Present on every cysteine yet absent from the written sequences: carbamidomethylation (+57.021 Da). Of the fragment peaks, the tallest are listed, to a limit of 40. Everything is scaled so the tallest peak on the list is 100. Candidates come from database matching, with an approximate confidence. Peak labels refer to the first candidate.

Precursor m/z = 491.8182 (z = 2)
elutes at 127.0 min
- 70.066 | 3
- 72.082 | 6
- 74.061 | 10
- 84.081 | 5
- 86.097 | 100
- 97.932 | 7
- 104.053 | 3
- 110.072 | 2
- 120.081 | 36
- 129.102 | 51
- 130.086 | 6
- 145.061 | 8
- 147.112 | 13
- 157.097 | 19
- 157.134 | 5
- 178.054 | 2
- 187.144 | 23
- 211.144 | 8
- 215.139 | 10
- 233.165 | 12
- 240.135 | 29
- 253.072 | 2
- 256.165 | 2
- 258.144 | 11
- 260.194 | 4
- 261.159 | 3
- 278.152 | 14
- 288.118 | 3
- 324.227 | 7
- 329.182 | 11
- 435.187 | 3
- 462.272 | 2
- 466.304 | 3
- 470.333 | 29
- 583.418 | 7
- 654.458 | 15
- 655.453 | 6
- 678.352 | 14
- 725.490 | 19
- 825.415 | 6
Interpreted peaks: 147.11 -> y1, 260.19 -> y2, 470.33 -> y4, 583.42 -> y5, 654.46 -> y6, 725.49 -> y7, 145.06 -> b1, 258.14 -> b2, 329.18 -> b3, 129.10 -> y1-H2O, 130.09 -> y1-NH3, 240.14 -> b2-H2O, 211.14 -> int IP, 256.17 -> int LAA, 324.23 -> int IPL, 70.07 -> Imm-P, 74.06 -> Imm-T, 84.08 -> Imm-K-NH3, 86.10 -> Imm-L/I
Plausible peptides:
1. [Carbamyl]-TLAAIPLLK 90%
PTMs: carbamylation on the N-terminus
Explained intensity: 65%
Cleavages seen: 7 of 8
Order not shown by the fragments: P6-L7

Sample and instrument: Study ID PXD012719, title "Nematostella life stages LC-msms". Species sampled: Nematostella vectensis. Cleaved with trypsin. Fragment spectra were generated by HCD and measured on Q Exactive.